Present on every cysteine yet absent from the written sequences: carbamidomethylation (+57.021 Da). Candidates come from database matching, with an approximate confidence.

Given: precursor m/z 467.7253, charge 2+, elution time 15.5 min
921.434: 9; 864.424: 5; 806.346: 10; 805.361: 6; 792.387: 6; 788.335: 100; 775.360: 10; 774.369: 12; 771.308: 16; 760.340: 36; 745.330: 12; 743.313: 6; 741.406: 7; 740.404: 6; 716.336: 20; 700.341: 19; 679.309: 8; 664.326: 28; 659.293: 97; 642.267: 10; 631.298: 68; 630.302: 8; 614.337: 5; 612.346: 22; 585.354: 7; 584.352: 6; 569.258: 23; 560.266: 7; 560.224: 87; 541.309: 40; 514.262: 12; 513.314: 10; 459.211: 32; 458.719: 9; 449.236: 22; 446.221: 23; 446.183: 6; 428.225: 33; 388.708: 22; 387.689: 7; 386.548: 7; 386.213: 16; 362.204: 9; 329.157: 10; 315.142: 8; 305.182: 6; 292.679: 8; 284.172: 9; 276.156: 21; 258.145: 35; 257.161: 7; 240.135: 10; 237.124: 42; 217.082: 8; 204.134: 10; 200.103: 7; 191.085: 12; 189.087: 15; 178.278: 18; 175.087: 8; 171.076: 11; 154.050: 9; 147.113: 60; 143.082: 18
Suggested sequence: (+43.01)-DRMNVEK
ID confidence: 80%
Competing matches: none
Observed mass: 933.436 Da
Annotation:
147.113 y1
258.145 y2-H2O
276.156 y2
315.142 b2
388.708 y6^2
446.183 b3
458.719 precursor-H2O^2
459.211 precursor-NH3^2
560.224 b4
631.298 a5
642.267 b5-NH3
659.293 b5
760.340 a6
771.308 b6-NH3
788.335 b6

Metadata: Species in the dataset: Homo sapiens and Mus musculus. Sample conditions: genotype: JMJD5 catalytically dead mutant. The peptides come from proteins digested with trypsin. MS/MS on Orbitrap Fusion Lumos, fragmentation by HCD.